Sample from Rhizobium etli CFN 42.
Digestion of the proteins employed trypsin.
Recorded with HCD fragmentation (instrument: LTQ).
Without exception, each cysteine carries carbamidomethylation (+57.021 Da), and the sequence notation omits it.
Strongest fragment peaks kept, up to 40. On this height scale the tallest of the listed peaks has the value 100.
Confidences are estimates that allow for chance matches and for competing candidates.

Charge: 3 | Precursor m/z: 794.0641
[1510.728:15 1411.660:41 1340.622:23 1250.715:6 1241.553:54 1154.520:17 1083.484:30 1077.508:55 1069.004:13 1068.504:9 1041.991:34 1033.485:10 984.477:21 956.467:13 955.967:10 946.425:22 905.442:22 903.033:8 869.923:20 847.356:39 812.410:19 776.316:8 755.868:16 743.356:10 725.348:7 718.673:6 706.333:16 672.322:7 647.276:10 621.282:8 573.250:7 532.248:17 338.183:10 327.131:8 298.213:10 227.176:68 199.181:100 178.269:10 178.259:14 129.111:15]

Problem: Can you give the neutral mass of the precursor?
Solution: Using (m/z − 1.00728) × 3, the mass is 2379.170 Da.

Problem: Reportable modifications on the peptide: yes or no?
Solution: Yes, the peptide is modified: deamidation on N4.

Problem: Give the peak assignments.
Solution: a2 at 199.181; b2 at 227.176; y21 2+ at 1077.508; y11 at 1241.553; y13 at 1411.660; y7 at 847.356; y20 2+ at 1041.991; y9 at 1083.484; y12 at 1340.622; y8 at 946.425; y17 2+ at 905.442; y19 2+ at 984.477; y16 2+ at 869.923; y15 2+ at 812.410; y10 at 1154.520; y4 at 532.248; y14 2+ at 755.868; y13 2+ at 706.333; y14 at 1510.728; y18 2+ M+1 at 956.467; y21-NH3 2+ at 1069.004; y5 at 647.276; y18 2+ at 955.967; y20-NH3 2+ at 1033.485; b3 at 298.213; y21-H2O 2+ at 1068.504; y6 at 776.316; y11 2+ at 621.282; y21 3+ at 718.673

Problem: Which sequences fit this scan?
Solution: LLAN[Deamidated]GTADLVAVSAHVAEDQNRD
Est. probability: 99%
Lower-ranked matches: nothing close